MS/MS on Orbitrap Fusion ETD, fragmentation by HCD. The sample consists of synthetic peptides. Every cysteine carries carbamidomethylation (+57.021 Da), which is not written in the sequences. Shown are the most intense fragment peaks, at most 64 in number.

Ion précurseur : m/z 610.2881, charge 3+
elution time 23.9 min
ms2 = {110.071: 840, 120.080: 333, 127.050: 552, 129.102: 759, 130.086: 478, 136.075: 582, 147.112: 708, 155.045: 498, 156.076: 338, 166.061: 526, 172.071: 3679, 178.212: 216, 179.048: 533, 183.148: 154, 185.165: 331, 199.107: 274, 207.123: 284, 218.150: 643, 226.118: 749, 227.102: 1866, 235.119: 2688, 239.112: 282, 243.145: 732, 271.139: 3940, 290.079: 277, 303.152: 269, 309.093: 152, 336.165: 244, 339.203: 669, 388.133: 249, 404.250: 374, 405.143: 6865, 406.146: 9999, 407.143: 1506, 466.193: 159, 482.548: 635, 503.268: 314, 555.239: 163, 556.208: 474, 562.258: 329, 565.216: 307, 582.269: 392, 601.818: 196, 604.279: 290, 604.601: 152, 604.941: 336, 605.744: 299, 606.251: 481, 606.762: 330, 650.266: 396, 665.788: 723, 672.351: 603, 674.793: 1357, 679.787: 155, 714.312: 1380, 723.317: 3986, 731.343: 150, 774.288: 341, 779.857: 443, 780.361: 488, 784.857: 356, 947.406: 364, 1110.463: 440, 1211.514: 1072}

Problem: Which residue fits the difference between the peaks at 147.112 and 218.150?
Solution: The gap is 71.038, which matches alanine (A), residue mass 71.037.

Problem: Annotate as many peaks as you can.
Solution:
  147.112 y1
  218.150 y2
  404.250 y4
  672.351 y6
  947.406 y8
  1110.463 y9
  1211.514 y10
  674.793 y11++
  723.317 y12++
  779.857 y13++
  172.071 b2
  271.139 b3
  129.102 y1-H2O
  130.086 y1-NH3
  665.788 y11-H2O++
  714.312 y12-H2O++
  155.045 b2-NH3
  243.145 a3
  604.279 precursor-H2O+++
  336.165 internal-PHT
  774.288 internal-PHTYCD
  110.071 imm H
  136.075 imm Y
  780.361 y13++ M+1

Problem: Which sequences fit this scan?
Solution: GNVIPHTYCDHMSVAK, 0.99

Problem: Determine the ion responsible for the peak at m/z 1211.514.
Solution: m/z 1211.514 is identified as y10, representing the last 10 residues (TYCDHMSVAK), charge 1+.

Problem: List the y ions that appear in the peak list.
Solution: y1, y2, y4, y6, y8, y9, y10, y11, y12 and y13.

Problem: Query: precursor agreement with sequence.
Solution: Expected m/z 610.2872; deviation +1.6 ppm.

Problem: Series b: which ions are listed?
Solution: b2 and b3.